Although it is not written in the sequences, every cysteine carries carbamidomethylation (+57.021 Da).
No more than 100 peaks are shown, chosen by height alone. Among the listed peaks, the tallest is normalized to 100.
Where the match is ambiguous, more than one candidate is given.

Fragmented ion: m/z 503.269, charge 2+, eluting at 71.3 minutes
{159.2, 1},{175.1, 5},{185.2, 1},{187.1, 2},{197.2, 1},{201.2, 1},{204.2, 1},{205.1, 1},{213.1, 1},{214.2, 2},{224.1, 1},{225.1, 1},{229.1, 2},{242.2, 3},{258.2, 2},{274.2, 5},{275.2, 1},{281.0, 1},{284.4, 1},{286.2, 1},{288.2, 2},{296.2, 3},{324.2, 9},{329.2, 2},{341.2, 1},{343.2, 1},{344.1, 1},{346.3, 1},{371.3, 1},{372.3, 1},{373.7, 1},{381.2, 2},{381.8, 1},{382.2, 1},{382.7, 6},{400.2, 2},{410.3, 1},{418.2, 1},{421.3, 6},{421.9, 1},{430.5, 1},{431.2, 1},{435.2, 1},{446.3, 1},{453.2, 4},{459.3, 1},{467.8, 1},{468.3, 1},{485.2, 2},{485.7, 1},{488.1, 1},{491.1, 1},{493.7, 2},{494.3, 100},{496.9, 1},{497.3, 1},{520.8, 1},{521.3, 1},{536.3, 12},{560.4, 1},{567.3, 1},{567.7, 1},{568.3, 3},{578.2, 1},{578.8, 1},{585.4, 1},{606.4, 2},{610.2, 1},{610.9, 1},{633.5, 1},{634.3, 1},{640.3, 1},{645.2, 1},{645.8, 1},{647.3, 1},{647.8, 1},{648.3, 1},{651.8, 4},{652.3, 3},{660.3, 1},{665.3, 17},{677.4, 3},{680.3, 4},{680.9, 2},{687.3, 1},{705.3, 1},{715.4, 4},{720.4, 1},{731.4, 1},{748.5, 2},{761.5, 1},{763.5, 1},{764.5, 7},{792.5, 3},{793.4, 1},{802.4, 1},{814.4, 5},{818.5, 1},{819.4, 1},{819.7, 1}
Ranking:
1. QLVEDFVR | 90%
2. DAAAAFLAAGK | 5%
Different peptides fit this precursor.
Monoisotopic mass: 1004.5291 Da | Intensity explained: 65% | Bond coverage: 6 of 7 | Precursor neutral mass: 1004.523 Da | Order not shown by the fragments: Q1-L2
Fragment matches under the best match:
y(1)	175.1
b(2)	242.2
y(2)	274.2
b(3)-17 or y(5)-18^2	324.2
y(6)^2	382.7
y(3)	421.3
b(4)-17	453.2
p-18^2	494.3
y(4)	536.3
b(5)-17	568.3
y(5)	665.3
b(6)-17	715.4
y(6)	764.5
b(7)-17	814.4

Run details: This one is from Prymnesium parvum. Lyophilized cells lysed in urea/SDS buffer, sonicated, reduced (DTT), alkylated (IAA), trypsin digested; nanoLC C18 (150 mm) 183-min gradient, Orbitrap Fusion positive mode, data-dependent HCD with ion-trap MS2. Recorded for this sample: strain: 12B1; material: lyophilized cell pellet; extract: tryptic peptides (urea/SDS lysate). Cleaved with trypsin. Acquired on Orbitrap Fusion with CID. MS2 resolution: low (0.5 m/z tolerance).